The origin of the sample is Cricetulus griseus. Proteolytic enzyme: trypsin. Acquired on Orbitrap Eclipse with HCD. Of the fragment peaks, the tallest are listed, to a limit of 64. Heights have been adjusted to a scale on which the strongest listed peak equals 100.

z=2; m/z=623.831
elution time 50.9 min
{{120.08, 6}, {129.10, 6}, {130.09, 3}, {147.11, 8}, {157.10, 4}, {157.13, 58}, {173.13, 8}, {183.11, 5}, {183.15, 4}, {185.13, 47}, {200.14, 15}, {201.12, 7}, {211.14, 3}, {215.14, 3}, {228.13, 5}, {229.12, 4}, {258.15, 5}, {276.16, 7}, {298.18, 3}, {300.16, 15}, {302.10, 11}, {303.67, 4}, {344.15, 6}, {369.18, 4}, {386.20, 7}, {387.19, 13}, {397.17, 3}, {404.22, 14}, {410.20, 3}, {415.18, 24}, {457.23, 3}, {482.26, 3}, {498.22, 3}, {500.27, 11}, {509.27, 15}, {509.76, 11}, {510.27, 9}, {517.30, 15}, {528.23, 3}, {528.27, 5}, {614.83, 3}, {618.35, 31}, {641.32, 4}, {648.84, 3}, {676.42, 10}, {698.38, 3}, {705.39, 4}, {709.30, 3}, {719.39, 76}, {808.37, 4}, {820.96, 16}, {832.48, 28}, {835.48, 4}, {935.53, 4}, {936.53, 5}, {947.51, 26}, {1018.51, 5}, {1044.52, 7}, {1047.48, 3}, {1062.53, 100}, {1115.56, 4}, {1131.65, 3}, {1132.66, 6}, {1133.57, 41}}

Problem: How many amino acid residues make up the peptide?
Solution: Length: 11 residues.

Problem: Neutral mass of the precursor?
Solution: 1245.647 Da = 2 × (m/z − 1.00728).

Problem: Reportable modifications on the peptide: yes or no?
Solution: None to report.

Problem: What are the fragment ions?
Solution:
- y1 +K, 147.11
- y2 +E, 276.16
- y3 +Q, 404.22
- y4 +L, 517.30
- y5 +T, 618.35
- y6 +T, 719.39
- y7 +L, 832.48
- y8 +D, 947.51
- y9 +D, 1062.53
- y10 +A, 1133.57
- b2 +LA, 185.13
- b3 +D, 300.16
- b4 +D, 415.18
- b5 +L, 528.27
- y1-H2O, 129.10
- y1-NH3, 130.09
- y2-H2O, 258.15
- y3-H2O, 386.20
- y3-NH3, 387.19
- y4-NH3, 500.27
- y9-H2O, 1044.52
- y10-H2O, 1115.56
- b4-H2O, 397.17
- a2, 157.13
- precursor-H2O 2+, 614.83
- internal-DL-CO, 201.12
- internal-LT, 215.14
- internal-DL, 229.12
- internal-ADD, 302.10
- internal-DDL, 344.15

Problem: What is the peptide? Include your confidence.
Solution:
#1 LADDLTTLQEK 0.99
Likely interfering peptide: NLPPSGAVPVTGTPPHVVK (3+), giving b2 228.13, b5 509.27, y6 676.42, y9 935.53, y11 1131.65